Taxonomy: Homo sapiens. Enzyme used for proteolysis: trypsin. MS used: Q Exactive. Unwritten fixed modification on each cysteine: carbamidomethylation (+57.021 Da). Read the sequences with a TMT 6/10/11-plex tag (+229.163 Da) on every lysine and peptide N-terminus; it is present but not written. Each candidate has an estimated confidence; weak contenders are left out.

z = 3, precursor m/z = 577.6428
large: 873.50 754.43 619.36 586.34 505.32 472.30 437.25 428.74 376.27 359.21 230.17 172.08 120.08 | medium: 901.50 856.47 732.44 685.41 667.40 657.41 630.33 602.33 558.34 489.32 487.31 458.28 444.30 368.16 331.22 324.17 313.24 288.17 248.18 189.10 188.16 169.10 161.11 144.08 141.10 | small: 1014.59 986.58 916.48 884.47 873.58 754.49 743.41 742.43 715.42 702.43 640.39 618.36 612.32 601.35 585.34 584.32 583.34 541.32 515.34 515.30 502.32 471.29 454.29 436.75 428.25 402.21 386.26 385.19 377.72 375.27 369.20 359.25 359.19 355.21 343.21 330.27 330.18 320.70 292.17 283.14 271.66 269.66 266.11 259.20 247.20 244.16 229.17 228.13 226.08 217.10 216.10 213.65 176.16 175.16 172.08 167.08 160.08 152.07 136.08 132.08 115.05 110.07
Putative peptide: ELNVS[Phospho]FINEK
Certainty: 99%
Lower-ranked matches: none in contention
Formula: C69[13C]8H126N15[15N]2O25P
Precursor error: +0.5 ppm
Matched intensity: 58%
Bonds covered: 8 of 9
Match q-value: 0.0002
Measured neutral mass: 1729.907 Da
Order taken from the database: S5-F6
What each peak is: 586.34: b3; 230.17: whole tag; 619.36: y3; 376.27: y1; 359.21: b1; 472.30: b2; 754.43: b5-H3PO4; 505.32: y2; 120.08: imm. F; 685.41: b4; 602.33: y3-NH3; 901.50: b6-H3PO4; 558.34: a3; 444.30: a2; 732.44: y4; 331.22: a1; 487.31: y2-H2O; 657.41: a4; 667.40: b4-H2O; 715.42: y4-NH3; 454.29: b2-H2O; 601.35: y3-H2O; 228.13: internal-LN; 1014.59: b7-H3PO4; 359.25: y1-NH3; 244.16: y2-H2O 2+